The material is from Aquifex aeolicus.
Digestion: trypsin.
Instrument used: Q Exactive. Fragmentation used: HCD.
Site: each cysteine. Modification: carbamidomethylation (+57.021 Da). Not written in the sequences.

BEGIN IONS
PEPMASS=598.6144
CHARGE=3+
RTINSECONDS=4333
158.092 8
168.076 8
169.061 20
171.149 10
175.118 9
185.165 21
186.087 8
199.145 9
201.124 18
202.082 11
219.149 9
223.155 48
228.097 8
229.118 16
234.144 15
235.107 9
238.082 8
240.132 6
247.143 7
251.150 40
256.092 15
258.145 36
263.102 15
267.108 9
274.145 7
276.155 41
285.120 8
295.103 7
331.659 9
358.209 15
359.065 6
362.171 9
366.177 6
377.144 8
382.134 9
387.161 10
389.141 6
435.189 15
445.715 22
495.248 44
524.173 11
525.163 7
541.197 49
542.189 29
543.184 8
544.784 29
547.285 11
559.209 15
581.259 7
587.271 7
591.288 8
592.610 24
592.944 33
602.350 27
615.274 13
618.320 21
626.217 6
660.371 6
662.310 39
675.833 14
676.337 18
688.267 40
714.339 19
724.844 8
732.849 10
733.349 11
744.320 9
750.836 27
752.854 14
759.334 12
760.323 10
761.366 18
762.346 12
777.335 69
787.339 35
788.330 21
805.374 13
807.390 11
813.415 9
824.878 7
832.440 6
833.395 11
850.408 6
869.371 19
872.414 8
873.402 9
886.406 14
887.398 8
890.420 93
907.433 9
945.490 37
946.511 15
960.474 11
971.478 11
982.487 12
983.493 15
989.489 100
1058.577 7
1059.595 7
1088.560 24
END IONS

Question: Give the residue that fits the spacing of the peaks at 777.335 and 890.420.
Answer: The gap amounts to 113.085; the matching residue is leucine or isoleucine (L/I) at residue mass 113.084.

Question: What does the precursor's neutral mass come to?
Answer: Evaluating 3 × (m/z − 1.00728) gives 1792.821 Da.

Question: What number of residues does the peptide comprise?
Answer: Peptide length = 16 residues.

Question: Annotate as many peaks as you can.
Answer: 989.49 y8, 890.42 y7, 777.34 y6, 541.20 b6-H2O, 495.25 y8++, 276.16 y2, 688.27 b7-H2O, 662.31 y5, 258.15 y2-H2O, 787.34 b8-H2O, 592.94 precursor-NH3+++, 542.19 b6-NH3, 544.78 y9++, 750.84 b14-H2O++, 592.61 precursor-H2O+++, 1088.56 y9, 445.72 y7++, 618.32 y10++, 788.33 b8-NH3, 169.06 b2-NH3, 761.37 y13++, 676.34 y11++ isotope, 201.12 int. ID-CO, 229.12 int. ID, 263.10 int. DF, 559.21 b6, 256.09 b3-NH3, 675.83 y11++, 752.85 y13-NH3++, 886.41 b9-H2O, 759.33 y6-H2O, 971.48 y8-H2O, 733.35 y12++ isotope, 833.40 y15++, 547.29 y4, 202.08 int. GSG, 171.15 int. VV-CO, 387.16 int. DDR, 732.85 y12++, 873.40 y7-NH3, 362.17 int. DFV, 235.11 int. DF-CO, 199.15 int. VV, 219.15 int. FV-CO, 331.66 y5++, 377.14 int. NDF, 887.40 b9-NH3, 872.41 y7-H2O, 158.09 a2, 186.09 b2, 168.08 b2-H2O, 274.15 y4++, 247.14 int. FV, 824.88 y15-NH3++

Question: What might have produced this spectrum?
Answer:
#1 QGSGNDFVVIDDRDEK, 0.99

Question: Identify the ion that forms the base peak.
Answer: m/z 989.489 = y8; the last 8 residues (VIDDRDEK), charge 1+.

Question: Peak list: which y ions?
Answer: y2, y4, y5, y6, y7, y8, y9, y10, y11, y12, y13 and y15.

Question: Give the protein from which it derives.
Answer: Diaminopimelate epimerase (dapF, O67693), residues 7 to 22.

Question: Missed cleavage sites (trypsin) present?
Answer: Total missed: 1 (after R13).